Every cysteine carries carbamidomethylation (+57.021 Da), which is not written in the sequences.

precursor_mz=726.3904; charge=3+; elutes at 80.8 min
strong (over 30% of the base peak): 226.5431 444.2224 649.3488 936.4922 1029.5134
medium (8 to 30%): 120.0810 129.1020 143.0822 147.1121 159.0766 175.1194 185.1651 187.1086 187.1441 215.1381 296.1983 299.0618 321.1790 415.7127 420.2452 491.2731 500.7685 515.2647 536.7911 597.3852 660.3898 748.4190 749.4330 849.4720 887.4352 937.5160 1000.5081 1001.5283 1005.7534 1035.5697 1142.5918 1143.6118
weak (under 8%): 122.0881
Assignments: y1 = 147.1121; y3 = 321.1790; y4 = 420.2452; y5 = 491.2731; y7 = 649.3488; y8 = 748.4190; y9 = 849.4720; y10 = 936.4922; y11 = 1035.5697; b2 = 143.0822; b12 = 1029.5134; b12++ = 515.2647; b13 = 1142.5918; y1-H2O = 129.1020; int(SA) = 159.0766; int(VS) = 187.1086
Peptide: AAPAAHAGPLDGLVSTVSAAVSSK
Reliability: 90%
Competing matches: n/a
Modified residues: none
Monoisotopic mass: 2176.1488 Da
Error: +0.3 ppm
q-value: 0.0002
Protein match: Dolichyl-diphosphooligosaccharide--protein glycosyltransferase subunit STT3 (FOMPIDRAFT_159423, S8FSA4)
Residues: 478-501
Order taken from the database: P3-G12, S18-A19

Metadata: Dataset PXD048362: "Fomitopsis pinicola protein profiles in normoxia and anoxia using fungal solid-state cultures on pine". The sample derives from Fomitopsis pinicola. Proteins were subjected to digestion with trypsin. What were the spectra measured on? Orbitrap Exploris 480.